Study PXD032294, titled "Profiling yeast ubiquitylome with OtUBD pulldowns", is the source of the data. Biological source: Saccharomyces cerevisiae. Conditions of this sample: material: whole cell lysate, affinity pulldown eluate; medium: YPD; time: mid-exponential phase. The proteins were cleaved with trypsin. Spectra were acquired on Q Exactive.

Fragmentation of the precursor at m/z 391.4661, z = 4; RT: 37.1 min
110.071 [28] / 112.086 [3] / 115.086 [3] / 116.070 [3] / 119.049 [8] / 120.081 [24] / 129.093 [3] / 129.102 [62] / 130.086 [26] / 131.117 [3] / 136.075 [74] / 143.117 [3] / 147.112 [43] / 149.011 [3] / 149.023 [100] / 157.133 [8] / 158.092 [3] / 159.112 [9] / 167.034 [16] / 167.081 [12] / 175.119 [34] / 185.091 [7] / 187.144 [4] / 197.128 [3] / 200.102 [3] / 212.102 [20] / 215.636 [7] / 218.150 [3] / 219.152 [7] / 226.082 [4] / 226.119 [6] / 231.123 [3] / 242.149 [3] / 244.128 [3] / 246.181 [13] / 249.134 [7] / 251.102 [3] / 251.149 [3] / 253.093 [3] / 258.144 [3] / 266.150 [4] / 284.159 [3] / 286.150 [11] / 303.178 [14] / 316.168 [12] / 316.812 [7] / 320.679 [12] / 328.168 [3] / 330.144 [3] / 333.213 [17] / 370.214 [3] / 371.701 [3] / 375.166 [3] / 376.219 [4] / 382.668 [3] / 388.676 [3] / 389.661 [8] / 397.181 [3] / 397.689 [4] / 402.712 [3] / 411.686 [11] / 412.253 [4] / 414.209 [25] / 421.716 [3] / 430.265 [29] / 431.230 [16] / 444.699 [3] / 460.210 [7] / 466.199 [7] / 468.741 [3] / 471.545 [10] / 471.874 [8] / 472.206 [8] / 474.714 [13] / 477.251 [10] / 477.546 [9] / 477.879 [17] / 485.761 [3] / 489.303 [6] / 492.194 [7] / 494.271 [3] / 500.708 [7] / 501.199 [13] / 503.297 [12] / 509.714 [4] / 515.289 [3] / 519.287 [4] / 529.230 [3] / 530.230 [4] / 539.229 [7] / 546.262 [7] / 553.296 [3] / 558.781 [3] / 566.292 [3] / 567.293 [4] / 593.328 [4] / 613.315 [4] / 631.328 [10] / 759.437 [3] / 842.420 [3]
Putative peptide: KHDKLHPNYPSVK
Assignment confidence: 0.98
Other candidates: n/a
Modified residues: none
Elemental formula: C71H111N21O19
Calculated mass: 1561.8365 Da
Observed mass: 1561.835 Da
Order taken from the database: K1-H6, P7-N8
Fragment matches: 110.071 = imm(H) | 129.102 = y1-H2O | 130.086 = y1-NH3 | 136.075 = imm(Y) | 147.112 = y1 | 215.636 = y4++ | 246.181 = y2 | 249.134 = b2-NH3 | 266.150 = int(PSV-H2O) | 284.159 = int(PSV) | 333.213 = y3 | 371.701 = b6-NH3++ | 375.166 = int(PNY) | 402.712 = y7++ | 412.253 = y4-H2O | 430.265 = y4 | 477.251 = b8-NH3++ | 485.761 = b8++ | 494.271 = int(HDKL) | 558.781 = b9-NH3++ | 567.293 = b9++ | 593.328 = y5